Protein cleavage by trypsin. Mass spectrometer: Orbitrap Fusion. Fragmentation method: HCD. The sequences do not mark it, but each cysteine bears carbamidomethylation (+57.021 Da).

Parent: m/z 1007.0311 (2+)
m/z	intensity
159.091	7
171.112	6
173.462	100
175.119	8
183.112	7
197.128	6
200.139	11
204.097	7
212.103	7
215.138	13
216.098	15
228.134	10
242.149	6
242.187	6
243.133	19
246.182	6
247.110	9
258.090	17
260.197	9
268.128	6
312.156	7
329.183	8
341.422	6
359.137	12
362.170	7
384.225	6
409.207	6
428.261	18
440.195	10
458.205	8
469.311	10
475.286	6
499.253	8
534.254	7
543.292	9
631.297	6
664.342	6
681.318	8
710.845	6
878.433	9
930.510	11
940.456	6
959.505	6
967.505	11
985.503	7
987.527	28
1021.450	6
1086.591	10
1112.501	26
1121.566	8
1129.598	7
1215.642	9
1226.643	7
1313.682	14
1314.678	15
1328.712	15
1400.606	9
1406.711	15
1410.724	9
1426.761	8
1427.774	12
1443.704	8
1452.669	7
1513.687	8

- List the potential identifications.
  NLPCTVIEVGPCVVTQVK (99%)

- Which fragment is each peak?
  y2 246.182
y4 475.286
y8 930.510
y9 987.527
y10 1086.591
y11 1215.642
y12 1328.712
y13 1427.774
b2 228.134
a2 200.139